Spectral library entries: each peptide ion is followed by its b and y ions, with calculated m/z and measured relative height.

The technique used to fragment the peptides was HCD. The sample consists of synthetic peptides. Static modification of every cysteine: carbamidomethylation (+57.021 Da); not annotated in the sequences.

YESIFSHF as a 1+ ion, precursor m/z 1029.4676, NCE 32
293.113 21 b2
303.145 100 y2
380.145 39 b3
390.177 59 y3
493.229 6 b4
537.246 32 y4
737.362 17 y6
864.389 14 b7

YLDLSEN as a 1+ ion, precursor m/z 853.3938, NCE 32
133.061 4 y1
262.103 7 y2
277.155 15 b2
349.135 17 y3
392.182 100 b3
462.219 13 y4
505.266 20 b4
577.246 9 y5
592.298 20 b5
721.340 15 b6

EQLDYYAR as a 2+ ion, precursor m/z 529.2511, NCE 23
175.119 7 y1
246.156 33 y2
258.108 27 b2
371.193 5 b3
400.701 22 y6++
409.219 65 y3
464.730 3 y7++
572.283 62 y4
687.310 100 y5
800.394 93 y6

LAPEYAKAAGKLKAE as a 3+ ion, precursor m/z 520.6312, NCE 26
185.128 33 b2
575.335 12 y11++
639.856 8 y12++
688.383 100 y13++
723.901 8 y14++

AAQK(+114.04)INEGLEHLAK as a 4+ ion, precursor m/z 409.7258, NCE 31
143.081 100 b2
147.113 73 y1
218.150 63 y2
234.650 14 y4++
257.143 22 b4++
271.140 43 b3
299.171 19 y5++
331.234 45 y3
355.713 18 y6++
375.208 3 y10+++
384.224 68 y7++
448.745 13 y8++
455.921 4 y11+++
468.293 64 y4
505.767 25 y9++
513.278 56 b4
562.309 15 y10++
597.336 98 y5
626.362 23 b5
653.331 4 b11++
683.378 7 y11++
710.420 32 y6
767.441 100 y7
896.484 17 y8
1010.527 17 y9

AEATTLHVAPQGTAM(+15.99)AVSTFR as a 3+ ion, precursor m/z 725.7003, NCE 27
175.119 7 y1
201.087 41 b2
272.124 12 b3
322.187 5 y2
373.172 2 b4
412.219 3 b8++
414.208 16 y7++
423.235 10 y3
447.738 4 b9++
449.726 13 y8++
496.264 5 b10++
500.250 8 y9++
510.267 65 y4
528.761 3 y10++
560.293 8 b11++
588.804 12 b12++
609.336 63 y5
639.328 16 b13++
641.316 69 y12++
674.846 10 b14++
676.835 6 y13++
680.373 69 y6
724.362 13 b7
748.364 19 b15++
783.883 7 b16++
794.899 6 y15++
823.431 28 b8
827.408 67 y7
833.417 3 b17++
851.441 5 y16++
894.468 100 b9
898.445 30 y8
901.965 5 y17++
952.488 12 y18++
988.007 35 y19++
991.521 2 b10
999.493 10 y9
1052.528 4 y20++
1056.514 32 y10
1119.579 18 b11
1176.601 9 b12
1184.573 4 y11
1277.648 7 b13
1281.626 12 y12
1348.686 8 b14
1352.663 6 y13
1451.731 3 y14

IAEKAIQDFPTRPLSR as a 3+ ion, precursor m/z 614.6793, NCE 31
175.119 7 y1
185.128 21 b2
314.171 6 b3
413.748 5 y7++
442.266 4 b4
472.288 6 y4
487.283 100 y8++
513.303 9 b5
544.796 7 y9++
608.825 25 y10++
626.387 3 b6
665.367 43 y11++
700.886 84 y12++
764.933 30 y13++
826.489 1 y7
829.455 28 y14++
864.973 15 y15++
869.473 7 b8
973.558 3 y8

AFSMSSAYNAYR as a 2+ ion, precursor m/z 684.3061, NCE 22
175.119 7 y1
219.113 41 b2
306.145 46 b3
338.182 12 y2
409.219 6 y3
437.185 6 b4
466.217 4 y8++
523.262 21 y4
524.217 9 b5
531.737 7 y9++
575.253 26 y10++
611.249 4 b6
648.788 7 y11++
682.286 6 b7
686.326 49 y5
757.363 33 y6
844.395 63 y7
931.427 100 y8
959.393 1 b9
1030.430 4 b10
1062.467 28 y9
1149.499 77 y10

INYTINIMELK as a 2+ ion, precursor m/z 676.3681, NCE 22
147.113 7 y1
228.134 85 b2
260.197 11 y2
389.239 8 y3
391.198 23 b3
492.245 12 b4
520.280 17 y4
562.805 15 y9++
605.329 5 b5
619.826 13 y10++
633.364 6 y5
719.372 2 b6
747.407 42 y6
832.456 4 b7
860.491 41 y7
961.539 63 y8
963.497 2 b8
1092.539 2 b9
1124.602 100 y9
1205.623 1 b10
1238.645 22 y10

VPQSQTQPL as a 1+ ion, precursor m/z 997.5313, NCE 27
197.128 1 b2
229.155 4 y2
325.187 4 b3
357.213 2 y3
412.219 3 b4
540.278 16 b5
586.320 2 y5
641.325 17 b6
673.352 3 y6
769.384 100 b7
801.410 2 y7
866.437 3 b8
898.463 10 y8

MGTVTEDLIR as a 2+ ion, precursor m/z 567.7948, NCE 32
175.119 22 y1
189.069 14 b2
288.203 5 y2
290.117 21 b3
401.287 13 y3
473.764 1 y8++
490.233 2 b5
516.314 12 y4
645.357 24 y5
746.404 100 y6
845.473 27 y7
946.520 11 y8
1003.542 38 y9

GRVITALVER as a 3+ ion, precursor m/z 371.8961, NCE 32
175.119 74 y1
214.130 21 b2
258.661 3 y4++
304.162 40 y2
313.198 15 b3
403.230 100 y3
426.282 17 b4
516.314 49 y4
527.330 23 b5
587.351 24 y5
598.367 45 b6
688.399 7 y6
711.451 7 b7

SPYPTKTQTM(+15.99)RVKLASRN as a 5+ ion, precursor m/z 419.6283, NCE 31
133.061 3 y1
185.092 17 b2
280.661 3 y5++
289.162 1 y2
344.709 1 y6++
348.155 4 b3
376.194 23 y3
394.243 1 y7++
440.579 2 y11+++
447.231 36 y4
472.293 2 y8++
474.261 16 y12+++
516.959 15 y13+++
545.811 4 y9++
550.642 28 y14+++
560.315 12 y5
582.993 100 y15+++
596.335 14 y10++
637.347 9 y16+++
660.364 8 y11++
688.410 3 y6
710.888 19 y12++
774.936 9 y13++
825.459 9 y14++

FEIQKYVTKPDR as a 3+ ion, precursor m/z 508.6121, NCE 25
175.119 6 y1
277.118 39 b2
308.674 3 y5++
358.208 2 y6++
387.199 27 y3
390.202 3 b3
439.740 5 y7++
503.788 14 y8++
505.271 2 b8++
515.294 6 y4
518.261 2 b4
567.817 22 y9++
569.319 2 b9++
616.341 17 y5
624.359 100 y10++
675.359 6 b11++
688.880 27 y11++
715.410 5 y6
809.419 6 b6
878.473 5 y7
908.488 3 b7
1006.568 2 y8
1009.535 3 b8